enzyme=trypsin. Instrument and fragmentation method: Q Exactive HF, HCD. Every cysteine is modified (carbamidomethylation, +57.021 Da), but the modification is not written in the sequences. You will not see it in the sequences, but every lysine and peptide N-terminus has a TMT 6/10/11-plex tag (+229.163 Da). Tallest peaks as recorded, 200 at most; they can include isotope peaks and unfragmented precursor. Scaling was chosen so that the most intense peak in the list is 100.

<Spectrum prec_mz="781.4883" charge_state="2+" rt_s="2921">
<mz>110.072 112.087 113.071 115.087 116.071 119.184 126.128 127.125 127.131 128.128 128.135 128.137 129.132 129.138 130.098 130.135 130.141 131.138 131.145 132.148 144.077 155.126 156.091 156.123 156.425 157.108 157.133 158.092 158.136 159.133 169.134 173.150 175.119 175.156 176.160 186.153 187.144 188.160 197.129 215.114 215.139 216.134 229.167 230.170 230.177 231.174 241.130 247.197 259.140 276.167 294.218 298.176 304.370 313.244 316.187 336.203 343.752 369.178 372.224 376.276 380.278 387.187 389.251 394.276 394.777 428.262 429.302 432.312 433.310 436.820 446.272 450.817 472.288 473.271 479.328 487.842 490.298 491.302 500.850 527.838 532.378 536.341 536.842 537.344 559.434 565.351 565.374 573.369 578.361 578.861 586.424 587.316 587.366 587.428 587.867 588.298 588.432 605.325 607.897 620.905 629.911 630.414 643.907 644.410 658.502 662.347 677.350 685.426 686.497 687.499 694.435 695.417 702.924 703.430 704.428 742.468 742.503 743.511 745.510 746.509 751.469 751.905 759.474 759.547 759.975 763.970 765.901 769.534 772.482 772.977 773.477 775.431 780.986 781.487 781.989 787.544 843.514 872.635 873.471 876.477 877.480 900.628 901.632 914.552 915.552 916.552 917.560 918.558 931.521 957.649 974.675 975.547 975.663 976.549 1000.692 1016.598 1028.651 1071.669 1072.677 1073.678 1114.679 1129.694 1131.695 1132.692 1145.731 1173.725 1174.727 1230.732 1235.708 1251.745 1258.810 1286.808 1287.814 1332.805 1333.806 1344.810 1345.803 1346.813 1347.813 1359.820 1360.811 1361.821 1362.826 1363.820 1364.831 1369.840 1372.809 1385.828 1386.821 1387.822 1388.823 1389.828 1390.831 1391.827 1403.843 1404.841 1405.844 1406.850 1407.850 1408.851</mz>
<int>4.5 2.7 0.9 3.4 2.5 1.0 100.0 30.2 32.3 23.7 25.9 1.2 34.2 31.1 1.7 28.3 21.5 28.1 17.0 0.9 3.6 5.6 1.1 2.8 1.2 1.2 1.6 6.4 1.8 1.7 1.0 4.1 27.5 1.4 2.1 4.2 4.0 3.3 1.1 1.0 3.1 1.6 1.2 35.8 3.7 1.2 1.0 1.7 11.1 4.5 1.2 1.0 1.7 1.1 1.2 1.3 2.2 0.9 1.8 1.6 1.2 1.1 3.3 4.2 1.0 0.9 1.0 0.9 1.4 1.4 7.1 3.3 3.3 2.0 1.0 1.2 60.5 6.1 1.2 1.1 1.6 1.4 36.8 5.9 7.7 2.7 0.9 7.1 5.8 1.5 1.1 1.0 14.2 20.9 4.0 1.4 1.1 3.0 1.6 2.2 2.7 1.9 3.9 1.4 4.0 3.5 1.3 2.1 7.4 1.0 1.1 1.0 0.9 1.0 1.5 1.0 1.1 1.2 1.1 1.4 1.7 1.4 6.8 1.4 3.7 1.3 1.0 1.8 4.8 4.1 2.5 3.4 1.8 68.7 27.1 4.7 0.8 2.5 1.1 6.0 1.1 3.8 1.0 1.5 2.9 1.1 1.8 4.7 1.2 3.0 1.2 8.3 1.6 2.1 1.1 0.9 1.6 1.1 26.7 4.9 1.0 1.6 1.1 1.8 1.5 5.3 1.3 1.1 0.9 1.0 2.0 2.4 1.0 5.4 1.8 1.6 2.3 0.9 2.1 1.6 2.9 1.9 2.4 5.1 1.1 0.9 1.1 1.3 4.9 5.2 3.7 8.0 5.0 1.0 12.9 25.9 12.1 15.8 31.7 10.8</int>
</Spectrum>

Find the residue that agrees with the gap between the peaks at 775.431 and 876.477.
Measured gap 101.046 versus residue mass 101.048: a match to threonine (T).

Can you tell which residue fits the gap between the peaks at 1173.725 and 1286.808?
With a residue mass of 113.084, leucine or isoleucine (L/I) matches the gap of 113.083.

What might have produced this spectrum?
- KVTLGDTLTR - 99%

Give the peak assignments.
{"175.119": "y1", "276.167": "y2", "389.251": "y3", "490.298": "y4", "605.325": "y5", "662.347": "y6", "775.431": "y7", "876.477": "y8", "975.547": "y9", "587.428": "b1", "686.497": "b2", "787.544": "b3", "900.628": "b4", "957.649": "b5", "479.328": "b5++", "1072.677": "b6", "536.842": "b6++", "1173.725": "b7", "587.366": "b7++", "1286.808": "b8", "643.907": "b8++", "694.435": "b9++", "157.108": "y1-H2O", "158.092": "y1-NH3", "259.140": "y2-NH3", "372.224": "y3-NH3", "472.288": "y4-H2O", "473.271": "y4-NH3", "587.316": "y5-H2O", "588.298": "y5-NH3", "769.534": "b3-H2O", "527.838": "b6-H2O++", "578.361": "b7-H2O++", "1369.840": "b9-H2O", "685.426": "b9-H2O++", "559.434": "a1", "658.502": "a2", "759.547": "a3", "872.635": "a4", "1145.731": "a7", "1258.810": "a8", "772.482": "prec-H2O++", "781.487": "prec++", "187.144": "TL-CO internal", "197.129": "TL-H2O internal", "215.139": "TL internal", "298.176": "TLT-H2O internal", "316.187": "TLT internal", "387.187": "TLGD internal", "112.087": "immonium R-NH3", "230.170": "tag ion", "126.128": "reporter", "127.125": "reporter", "127.131": "reporter", "128.128": "reporter", "128.135": "reporter", "128.137": "reporter", "129.132": "reporter", "129.138": "reporter", "130.135": "reporter", "130.141": "reporter", "131.138": "reporter", "131.145": "reporter", "132.148": "reporter M+1", "231.174": "tag ion M+1", "491.302": "y4 M+1", "537.344": "b6++ M+1", "578.861": "b7-H2O++ M+1", "587.867": "b7++ M+1", "588.432": "b1 M+1", "644.410": "b8++ M+1", "687.499": "b2 M+1", "772.977": "prec-H2O++ M+1", "773.477": "prec-H2O++ M+2", "781.989": "prec++ M+1", "877.480": "y8 M+1", "901.632": "b4 M+1", "976.549": "y9 M+1", "1073.678": "b6 M+1", "1174.727": "b7 M+1", "1287.814": "b8 M+1"}

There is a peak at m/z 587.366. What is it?
Ion: b7++. m/z: 587.366. Corresponds to the first 7 residues (KVTLGDT), charge 2+.